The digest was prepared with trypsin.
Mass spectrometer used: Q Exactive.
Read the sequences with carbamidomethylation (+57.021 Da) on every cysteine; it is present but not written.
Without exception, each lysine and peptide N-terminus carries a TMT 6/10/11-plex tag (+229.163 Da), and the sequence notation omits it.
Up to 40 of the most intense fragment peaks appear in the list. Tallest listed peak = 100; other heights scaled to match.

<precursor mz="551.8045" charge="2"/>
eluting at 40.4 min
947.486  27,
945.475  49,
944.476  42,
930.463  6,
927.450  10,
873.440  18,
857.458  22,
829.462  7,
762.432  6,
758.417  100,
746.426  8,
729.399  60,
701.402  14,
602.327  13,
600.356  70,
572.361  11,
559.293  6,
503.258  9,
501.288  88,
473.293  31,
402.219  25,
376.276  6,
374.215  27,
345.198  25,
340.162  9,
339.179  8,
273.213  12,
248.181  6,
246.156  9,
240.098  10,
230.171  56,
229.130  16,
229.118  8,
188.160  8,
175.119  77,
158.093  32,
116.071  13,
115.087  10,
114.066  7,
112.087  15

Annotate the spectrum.
y1 = 175.119 | y2 = 246.156 | y3 = 374.215 | y4 = 503.258 | y5 = 602.327 | y6 = 701.402 | y7 = 758.417 | b1 = 345.198 | b2 = 402.219 | b3 = 501.288 | b4 = 600.356 | b5 = 729.399 | b6 = 857.458 | y1-NH3 = 158.093 | y2-NH3 = 229.130 | a3 = 473.293 | a4 = 572.361 | a6 = 829.462 | int VE = 229.118 | Imm-R-NH3 = 112.087 | tag ion = 230.171

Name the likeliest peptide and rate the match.
DGVVEQAR
Reliability: confident
Also possible: none in contention

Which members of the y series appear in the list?
y1, y2, y3, y4, y5, y6 and y7.

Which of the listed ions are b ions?
b1, b2, b3, b4, b5 and b6.